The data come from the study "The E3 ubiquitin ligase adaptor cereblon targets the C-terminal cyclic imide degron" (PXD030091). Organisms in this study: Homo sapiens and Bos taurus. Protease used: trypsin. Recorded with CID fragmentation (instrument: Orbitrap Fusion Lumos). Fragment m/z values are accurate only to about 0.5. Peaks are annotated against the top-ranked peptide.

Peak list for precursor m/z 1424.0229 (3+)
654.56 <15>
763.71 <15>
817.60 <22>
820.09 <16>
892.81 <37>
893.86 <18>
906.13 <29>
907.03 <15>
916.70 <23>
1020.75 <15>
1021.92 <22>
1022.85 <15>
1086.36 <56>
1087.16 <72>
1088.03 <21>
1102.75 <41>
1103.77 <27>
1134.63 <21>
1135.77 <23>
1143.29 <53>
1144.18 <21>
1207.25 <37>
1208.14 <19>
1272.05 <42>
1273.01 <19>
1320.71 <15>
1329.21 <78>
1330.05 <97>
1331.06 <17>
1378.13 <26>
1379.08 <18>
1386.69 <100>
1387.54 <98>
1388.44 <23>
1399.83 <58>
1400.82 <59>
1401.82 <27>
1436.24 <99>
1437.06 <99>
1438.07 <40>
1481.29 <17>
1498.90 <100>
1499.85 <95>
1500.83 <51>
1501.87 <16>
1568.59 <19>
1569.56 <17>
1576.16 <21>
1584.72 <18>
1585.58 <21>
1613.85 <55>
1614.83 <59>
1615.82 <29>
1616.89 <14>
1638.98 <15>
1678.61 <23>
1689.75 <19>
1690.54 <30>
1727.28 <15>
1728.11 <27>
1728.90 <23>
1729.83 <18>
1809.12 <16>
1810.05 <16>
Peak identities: [(1498.90, "y12"), (1386.69, "b20²⁺"), (1436.24, "b21²⁺"), (1499.85, "y12 M+1"), (1329.21, "b19²⁺"), (1614.83, "y13 M+1"), (1400.82, "y11 M+1"), (1399.83, "y11"), (1613.85, "y13"), (1143.29, "b16²⁺"), (1272.05, "b18²⁺"), (1102.75, "y8"), (892.81, "b5"), (1207.25, "b17²⁺"), (906.13, "b12²⁺"), (1103.77, "y8 M+1"), (916.70, "y7"), (817.60, "y6"), (1576.16, "b24-H2O²⁺"), (1689.75, "y27²⁺"), (893.86, "b5 M+1"), (820.09, "b10²⁺"), (1809.12, "b27²⁺"), (763.71, "b4"), (1020.75, "b7"), (1638.98, "b10"), (654.56, "y5")]
Top hit: [TMT6plex]-LC[Carbamidomethyl]LFEGANFK[TMT6plex]GN[Deamidated]TMEIQEDDVPSLWVYGFC[Carbamidomethyl]DR
Estimated probability: 0.70
Close rivals: [TMT6plex]-LC[Carbamidomethyl]LFEGAN[Deamidated]FK[TMT6plex]GNTMEIQEDDVPSLWVYGFC[Carbamidomethyl]DR (0.10); other (0.20)
Precursor neutral mass: 4269.047 Da